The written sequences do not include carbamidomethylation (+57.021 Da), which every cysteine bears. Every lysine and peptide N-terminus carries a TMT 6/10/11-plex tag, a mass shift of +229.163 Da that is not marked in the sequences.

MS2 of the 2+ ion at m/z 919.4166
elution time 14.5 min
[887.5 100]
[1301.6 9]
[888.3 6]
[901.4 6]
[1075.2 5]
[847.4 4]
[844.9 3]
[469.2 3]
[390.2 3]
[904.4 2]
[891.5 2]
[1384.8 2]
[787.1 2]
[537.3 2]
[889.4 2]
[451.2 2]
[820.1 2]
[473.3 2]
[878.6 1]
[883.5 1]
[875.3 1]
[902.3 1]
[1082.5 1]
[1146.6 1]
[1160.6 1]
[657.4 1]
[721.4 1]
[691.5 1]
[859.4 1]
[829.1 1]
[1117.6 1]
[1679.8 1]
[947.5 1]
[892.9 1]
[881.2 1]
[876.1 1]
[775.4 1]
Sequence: CM[Oxidation]PSPEAQSEETAR (0.90)
Modified residues: oxidation on M2 | Monoisotopic mass: 1836.8185 Da | Precursor mass error: +0.1 ppm | Explained intensity: 11% | Protein match: WW domain-containing oxidoreductase (WWOX, Q9NZC7) | Location: 382-395 | Precursor neutral mass: 1836.819 Da
Peaks accounted for: y8+ 891.5, y12+ 1301.6, b1+ +C 390.2, b2+ +M[Oxidation] 537.3, b4+ +PS 721.4, b6+ +PE 947.5, b8+ +AQ 1146.6

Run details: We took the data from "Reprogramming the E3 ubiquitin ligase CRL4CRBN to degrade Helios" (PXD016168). The analysed material came from Homo sapiens. Sample details: run type: fraction series; strain: Jurkat; material: cells; health: T-cell acute lymphoblastic leukemia cell line; time: 4 hours; tmt channels: vehicle (DMSO) x3, ALV1 1 µM, ALV2 1 µM; fraction: 16. The sample was digested using trypsin. For these measurements the instrument was Orbitrap Fusion Lumos and fragmentation was done by CID. Fragment masses are of low resolution, good to about 0.5 m/z.